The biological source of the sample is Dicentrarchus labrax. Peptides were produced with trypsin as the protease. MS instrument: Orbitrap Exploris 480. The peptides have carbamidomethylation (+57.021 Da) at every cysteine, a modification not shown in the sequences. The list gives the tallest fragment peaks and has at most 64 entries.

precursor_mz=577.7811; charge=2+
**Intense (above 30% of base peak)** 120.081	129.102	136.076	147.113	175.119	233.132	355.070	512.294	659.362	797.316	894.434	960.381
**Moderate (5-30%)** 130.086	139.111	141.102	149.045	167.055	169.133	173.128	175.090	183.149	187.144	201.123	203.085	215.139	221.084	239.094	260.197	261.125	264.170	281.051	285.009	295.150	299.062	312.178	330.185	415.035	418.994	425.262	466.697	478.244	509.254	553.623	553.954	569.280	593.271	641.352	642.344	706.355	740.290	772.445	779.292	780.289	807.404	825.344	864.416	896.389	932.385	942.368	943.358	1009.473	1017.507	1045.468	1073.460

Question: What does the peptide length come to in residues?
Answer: Residue count: 10.

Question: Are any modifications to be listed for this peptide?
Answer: Yes, report oxidation on M1.

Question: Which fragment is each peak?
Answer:
mz,ion
175.12,y1+ +R
478.24,y4+ +AMT
593.27,y5+ +D
706.36,y6+ +L
807.40,y7+ +T
894.43,y8+ +S
261.13,b2+ +M(+15.99)I
233.13,a2+

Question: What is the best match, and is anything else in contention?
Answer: M(+15.99)ISTLDAMTR (99%)

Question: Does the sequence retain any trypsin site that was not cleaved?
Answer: None.